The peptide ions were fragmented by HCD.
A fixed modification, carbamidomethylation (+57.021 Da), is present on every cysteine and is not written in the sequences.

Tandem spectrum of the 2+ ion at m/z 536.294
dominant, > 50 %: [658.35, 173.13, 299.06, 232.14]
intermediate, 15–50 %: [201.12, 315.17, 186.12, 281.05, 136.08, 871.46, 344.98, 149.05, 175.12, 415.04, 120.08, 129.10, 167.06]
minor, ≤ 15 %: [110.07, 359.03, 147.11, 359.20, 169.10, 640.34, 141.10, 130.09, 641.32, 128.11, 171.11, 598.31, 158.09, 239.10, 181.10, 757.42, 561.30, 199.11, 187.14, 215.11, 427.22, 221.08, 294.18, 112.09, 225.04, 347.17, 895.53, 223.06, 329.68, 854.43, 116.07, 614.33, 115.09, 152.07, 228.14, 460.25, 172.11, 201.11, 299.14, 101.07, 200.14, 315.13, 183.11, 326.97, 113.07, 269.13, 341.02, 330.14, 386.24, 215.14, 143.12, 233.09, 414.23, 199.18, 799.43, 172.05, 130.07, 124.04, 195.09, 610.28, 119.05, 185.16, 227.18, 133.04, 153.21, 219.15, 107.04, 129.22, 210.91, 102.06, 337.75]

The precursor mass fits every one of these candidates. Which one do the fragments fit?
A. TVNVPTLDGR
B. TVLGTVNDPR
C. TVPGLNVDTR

Candidate A, TVNVPTLDGR.

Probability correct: 0.99
Ion assignments:
112.09,imm R-NH3
158.09,y1-NH3
171.11,int PT-CO
173.13,a2
175.12,y1
181.10,int PT-H2O
183.11,b2-H2O
187.14,int TL-CO
199.11,int PT
201.12,b2
215.11,y2-NH3
215.14,int TL
232.14,y2
315.17,b3
329.68,y6++
330.14,y3-NH3
347.17,y3
386.24,a4
414.23,b4
427.22,int PTLD
460.25,y4
561.30,y5
640.34,y6-H2O
641.32,y6-NH3
658.35,y6
757.42,y7
854.43,y8-NH3
871.46,y8